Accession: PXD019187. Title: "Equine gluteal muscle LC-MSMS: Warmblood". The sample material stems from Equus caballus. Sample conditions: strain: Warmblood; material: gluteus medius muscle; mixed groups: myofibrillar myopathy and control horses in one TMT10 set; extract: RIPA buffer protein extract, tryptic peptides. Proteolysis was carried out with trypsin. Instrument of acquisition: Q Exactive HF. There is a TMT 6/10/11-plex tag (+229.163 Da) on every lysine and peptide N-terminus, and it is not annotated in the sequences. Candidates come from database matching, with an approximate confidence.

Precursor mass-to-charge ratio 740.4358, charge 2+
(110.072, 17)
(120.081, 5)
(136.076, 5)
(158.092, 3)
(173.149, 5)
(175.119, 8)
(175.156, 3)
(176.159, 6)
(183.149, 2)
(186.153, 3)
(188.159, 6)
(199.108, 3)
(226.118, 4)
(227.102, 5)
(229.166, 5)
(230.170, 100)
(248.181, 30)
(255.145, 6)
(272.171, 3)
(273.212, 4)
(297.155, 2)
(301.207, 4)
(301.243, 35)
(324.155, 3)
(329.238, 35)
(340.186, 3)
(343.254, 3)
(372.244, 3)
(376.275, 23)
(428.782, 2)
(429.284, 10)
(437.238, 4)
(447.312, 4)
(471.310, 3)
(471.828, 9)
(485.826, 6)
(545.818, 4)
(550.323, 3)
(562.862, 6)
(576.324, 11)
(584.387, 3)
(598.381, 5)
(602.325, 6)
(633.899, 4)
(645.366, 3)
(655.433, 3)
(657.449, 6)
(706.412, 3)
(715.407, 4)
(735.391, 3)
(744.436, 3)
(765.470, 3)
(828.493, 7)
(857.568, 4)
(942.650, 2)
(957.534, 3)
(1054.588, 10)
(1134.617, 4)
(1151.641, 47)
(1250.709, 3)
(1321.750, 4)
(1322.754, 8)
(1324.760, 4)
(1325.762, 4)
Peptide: VPPELLGVSSPR, 0.99
Elemental formula: C64[13C]4H115N16[15N]O19
Explained intensity: 55%
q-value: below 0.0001
Protein: Microtubule-associated protein (MAP4, A0A3Q2LJQ0)
Residues: 640-651
Organism: Equus caballus
Order taken from the database: G7-S10
Ion assignments:
tag ion 230.170
y11 1151.641
a1 301.243
b1 329.238
y11^2 576.324
y10 1054.588
y1 175.119
y8 828.493
y6 602.325
y2-NH3 255.145
y7 715.407
y11-NH3 1134.617
internal PPEL 437.238
internal PEL 340.186
y9 957.534
y2 272.171
internal PPE 324.155
internal PPELL 550.323
y1-NH3 158.092
b5 765.470